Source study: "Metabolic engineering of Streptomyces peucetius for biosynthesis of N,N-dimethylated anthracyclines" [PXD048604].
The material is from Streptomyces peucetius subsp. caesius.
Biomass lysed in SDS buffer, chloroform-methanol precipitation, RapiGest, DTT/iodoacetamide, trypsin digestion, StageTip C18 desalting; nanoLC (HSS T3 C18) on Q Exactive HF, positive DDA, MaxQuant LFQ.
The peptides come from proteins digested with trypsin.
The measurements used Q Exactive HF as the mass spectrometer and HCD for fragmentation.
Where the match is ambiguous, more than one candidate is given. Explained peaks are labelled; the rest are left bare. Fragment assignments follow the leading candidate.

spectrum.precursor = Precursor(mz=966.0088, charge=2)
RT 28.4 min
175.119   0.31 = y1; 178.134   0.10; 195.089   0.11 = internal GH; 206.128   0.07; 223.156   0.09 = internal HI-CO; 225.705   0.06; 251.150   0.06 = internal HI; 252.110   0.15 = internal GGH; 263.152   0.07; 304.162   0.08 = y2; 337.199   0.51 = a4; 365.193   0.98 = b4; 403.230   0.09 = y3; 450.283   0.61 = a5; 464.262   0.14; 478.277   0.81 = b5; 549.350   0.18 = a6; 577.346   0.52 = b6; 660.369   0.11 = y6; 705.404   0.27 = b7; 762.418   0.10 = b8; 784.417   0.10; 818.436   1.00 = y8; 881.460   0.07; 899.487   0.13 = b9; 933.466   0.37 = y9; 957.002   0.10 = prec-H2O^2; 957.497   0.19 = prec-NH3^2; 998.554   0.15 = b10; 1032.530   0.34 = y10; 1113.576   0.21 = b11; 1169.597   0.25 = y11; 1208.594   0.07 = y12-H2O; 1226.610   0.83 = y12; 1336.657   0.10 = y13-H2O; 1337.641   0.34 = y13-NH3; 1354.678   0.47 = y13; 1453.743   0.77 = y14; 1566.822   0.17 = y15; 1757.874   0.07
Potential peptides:
  LGGHIVQGHVDGTGTVVER - 99%
PTMs: none
Monoisotopic mass: 1930.0021 Da
Share of listed intensity explained: 94%
Backbone bonds with an ion: 12 of 18
Stretches of unproven order: L1-H4, G12-T13, G14-V16